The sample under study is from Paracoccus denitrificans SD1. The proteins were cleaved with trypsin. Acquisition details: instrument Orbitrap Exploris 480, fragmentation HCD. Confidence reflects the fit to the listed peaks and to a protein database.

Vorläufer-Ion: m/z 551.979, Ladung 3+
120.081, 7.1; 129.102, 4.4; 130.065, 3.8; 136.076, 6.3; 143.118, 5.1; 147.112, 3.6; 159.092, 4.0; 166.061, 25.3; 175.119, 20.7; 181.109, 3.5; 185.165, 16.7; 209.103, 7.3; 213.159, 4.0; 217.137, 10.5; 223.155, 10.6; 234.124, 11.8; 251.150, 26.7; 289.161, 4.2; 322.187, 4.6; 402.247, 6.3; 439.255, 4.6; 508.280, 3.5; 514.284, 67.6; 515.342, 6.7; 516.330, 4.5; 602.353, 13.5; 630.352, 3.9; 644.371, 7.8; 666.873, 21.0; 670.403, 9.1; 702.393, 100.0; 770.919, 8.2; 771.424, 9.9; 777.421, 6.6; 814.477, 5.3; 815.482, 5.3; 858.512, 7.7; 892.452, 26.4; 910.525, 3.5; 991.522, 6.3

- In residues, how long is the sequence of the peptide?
  13 amino acid residues.

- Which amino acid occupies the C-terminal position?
  R, arginine.

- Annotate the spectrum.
  702.393 y11++; 514.284 y12+++; 251.150 b2; 666.873 y10++; 175.119 y1; 185.165 LV-CO internal; 602.353 y9++; 223.155 a2; 771.424 y12++ isotope; 670.403 y5; 770.919 y12++; 209.103 HA internal; 136.076 imm. Y; 322.187 b3; 213.159 LV internal; 159.092 imm. W; 910.525 y7-NH3; 181.109 HA-CO internal

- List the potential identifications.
  IHAEYLTRPWLVR
Confidence: 99%
Also possible: nothing close